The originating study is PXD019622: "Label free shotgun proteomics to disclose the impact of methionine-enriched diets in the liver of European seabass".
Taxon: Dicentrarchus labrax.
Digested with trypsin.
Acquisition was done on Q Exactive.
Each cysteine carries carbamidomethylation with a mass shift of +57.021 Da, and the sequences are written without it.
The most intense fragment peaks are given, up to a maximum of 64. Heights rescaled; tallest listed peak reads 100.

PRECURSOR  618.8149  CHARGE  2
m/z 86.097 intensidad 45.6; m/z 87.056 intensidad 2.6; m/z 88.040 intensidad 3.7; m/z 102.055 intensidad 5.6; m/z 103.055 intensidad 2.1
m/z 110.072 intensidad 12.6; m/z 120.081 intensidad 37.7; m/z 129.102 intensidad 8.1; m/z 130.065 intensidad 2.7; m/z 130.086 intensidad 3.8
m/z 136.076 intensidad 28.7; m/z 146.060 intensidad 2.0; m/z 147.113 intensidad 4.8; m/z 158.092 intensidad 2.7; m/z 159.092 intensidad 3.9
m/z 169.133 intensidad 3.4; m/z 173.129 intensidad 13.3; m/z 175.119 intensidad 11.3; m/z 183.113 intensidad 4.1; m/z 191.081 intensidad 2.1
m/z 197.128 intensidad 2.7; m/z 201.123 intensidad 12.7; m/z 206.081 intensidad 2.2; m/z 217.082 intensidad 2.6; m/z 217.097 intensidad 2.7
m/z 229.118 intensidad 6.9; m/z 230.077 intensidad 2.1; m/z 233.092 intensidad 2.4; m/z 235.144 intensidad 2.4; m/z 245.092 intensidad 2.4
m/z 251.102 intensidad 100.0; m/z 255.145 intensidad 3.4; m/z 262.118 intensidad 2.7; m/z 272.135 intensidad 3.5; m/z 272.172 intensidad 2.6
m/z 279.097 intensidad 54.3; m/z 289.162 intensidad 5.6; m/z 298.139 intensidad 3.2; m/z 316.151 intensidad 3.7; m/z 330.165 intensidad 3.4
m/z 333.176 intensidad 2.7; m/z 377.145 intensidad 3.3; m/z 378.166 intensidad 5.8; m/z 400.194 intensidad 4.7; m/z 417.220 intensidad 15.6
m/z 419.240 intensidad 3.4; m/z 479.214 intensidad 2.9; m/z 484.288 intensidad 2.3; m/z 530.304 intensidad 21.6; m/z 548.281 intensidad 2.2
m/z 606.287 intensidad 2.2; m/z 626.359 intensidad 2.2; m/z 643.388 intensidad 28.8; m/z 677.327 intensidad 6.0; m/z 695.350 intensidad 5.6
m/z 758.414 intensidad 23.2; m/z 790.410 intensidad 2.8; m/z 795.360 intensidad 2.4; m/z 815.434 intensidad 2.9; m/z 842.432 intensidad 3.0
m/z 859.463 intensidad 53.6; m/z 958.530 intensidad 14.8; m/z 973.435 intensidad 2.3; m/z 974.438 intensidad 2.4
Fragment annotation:
  251.102 a2
  279.097 b2
  859.463 y7
  86.097 immonium L/I
  643.388 y5
  136.076 immonium Y
  758.414 y6
  530.304 y4
  417.220 y3
  958.530 y8
  173.129 internal-VT-CO
  201.123 internal-VT
  175.119 y1
  229.118 internal-DL
  378.166 b3
  289.162 y2
  400.194 y3-NH3
  183.113 internal-VT-H2O
  88.040 a1
  316.151 internal-VTD
  272.135 y2-NH3
  330.165 internal-TDL
  298.139 internal-VTD-H2O
  842.432 y7-NH3
  479.214 b4
  158.092 y1-NH3
  217.082 internal-TD
  87.056 immonium N
  626.359 y5-NH3
Match: DYVTDLIQNR, probability 0.99
Calculated mass: 1235.6146 Da | Precursor error: +0.5 ppm | Explained intensity: 76% | Backbone bonds with an ion: 8 of 9 | Species: Dicentrarchus labrax | Precursor neutral mass: 1235.615 Da